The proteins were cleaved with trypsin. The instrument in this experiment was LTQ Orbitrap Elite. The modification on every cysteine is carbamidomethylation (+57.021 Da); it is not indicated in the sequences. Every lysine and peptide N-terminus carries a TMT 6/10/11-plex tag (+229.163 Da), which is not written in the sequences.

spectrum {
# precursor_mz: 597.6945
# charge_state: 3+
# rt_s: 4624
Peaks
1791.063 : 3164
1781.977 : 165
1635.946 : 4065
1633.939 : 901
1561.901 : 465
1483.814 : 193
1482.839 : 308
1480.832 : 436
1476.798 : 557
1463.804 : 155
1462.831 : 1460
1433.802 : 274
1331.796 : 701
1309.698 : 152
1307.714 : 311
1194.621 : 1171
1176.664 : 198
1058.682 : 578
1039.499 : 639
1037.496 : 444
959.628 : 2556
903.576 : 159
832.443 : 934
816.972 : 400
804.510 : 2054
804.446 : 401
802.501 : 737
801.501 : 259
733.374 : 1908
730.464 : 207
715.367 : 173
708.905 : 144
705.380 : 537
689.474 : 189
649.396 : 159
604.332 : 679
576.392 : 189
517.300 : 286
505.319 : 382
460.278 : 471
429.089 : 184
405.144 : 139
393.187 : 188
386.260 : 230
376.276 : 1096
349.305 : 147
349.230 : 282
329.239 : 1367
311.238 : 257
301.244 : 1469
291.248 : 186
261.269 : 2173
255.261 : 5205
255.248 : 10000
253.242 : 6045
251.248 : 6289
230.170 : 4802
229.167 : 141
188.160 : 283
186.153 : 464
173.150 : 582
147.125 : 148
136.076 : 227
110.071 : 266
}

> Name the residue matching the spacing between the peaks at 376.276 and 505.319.
Observed difference: 129.043. Matching residue: glutamate (E). Residue mass: 129.043.

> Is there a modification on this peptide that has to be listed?
None.

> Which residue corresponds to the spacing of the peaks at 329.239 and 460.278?
The two peaks differ by 131.039; this matches methionine (M), residue mass 131.040.

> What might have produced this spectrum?
  VMGSEVPKEK	99%

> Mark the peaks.
230.170  tag ion
301.244  a1
329.239  b1
376.276  y1
460.278  b2
505.319  y2
517.300  b3
604.332  b4
705.380  a5
715.367  b5-H2O
733.374  b5
804.446  a6
832.443  b6
959.628  y4
1331.796  y8
1462.831  y9
1791.063  prec

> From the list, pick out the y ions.
y1, y2, y4, y8 and y9.